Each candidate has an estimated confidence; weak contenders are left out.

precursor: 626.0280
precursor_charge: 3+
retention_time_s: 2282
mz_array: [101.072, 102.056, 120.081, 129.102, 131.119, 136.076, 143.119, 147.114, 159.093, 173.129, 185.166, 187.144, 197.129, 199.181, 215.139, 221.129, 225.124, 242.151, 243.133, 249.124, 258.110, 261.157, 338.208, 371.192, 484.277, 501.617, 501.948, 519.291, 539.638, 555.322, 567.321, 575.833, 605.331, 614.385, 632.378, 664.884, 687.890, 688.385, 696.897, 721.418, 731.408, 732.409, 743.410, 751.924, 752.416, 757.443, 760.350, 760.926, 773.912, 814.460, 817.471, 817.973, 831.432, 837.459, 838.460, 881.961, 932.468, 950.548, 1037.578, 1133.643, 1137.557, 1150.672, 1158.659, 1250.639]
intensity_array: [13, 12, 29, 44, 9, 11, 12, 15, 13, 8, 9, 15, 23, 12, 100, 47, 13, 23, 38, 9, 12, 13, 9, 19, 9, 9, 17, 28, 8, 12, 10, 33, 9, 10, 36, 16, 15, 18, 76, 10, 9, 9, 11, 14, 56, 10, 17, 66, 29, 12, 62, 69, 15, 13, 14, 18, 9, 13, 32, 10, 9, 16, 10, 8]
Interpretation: EILQELISIYREKNK
Assignment confidence: 99%
Alternative assignments: none
Mods: none; Elemental formula: C84H142N22O26; Precursor mass error: +8.3 ppm; Bonds covered: 10 of 14; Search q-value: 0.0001
Fragment matches:
mz,ion
147.114,y1
261.157,y2
837.459,y6
950.548,y7
1037.578,y8
519.291,y8++
1150.672,y9
575.833,y9++
632.378,y10++
696.897,y11++
760.926,y12++
817.471,y13++
243.133,b2
484.277,b4
129.102,y1-H2O
1133.643,y9-NH3
567.321,y9-NH3++
687.890,y11-H2O++
688.385,y11-NH3++
751.924,y12-H2O++
752.416,y12-NH3++
225.124,b2-H2O
338.208,b3-H2O
102.056,a1
215.139,a2
242.151,internal LQ
258.110,internal QE
371.192,internal LQE
101.072,Q immonium
136.076,Y immonium
817.973,y13++ 13C
838.460,y6 13C

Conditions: Species in the dataset: Nitratidesulfovibrio vulgaris str. Hildenborough and Methanococcus maripaludis S2. Sample conditions: treatment: monoculture; material: whole cells; medium: CCMA medium, anaerobic, 37 °C; time: stationary phase. Digestion of the proteins employed trypsin. Acquisition: HCD on Orbitrap Exploris 480.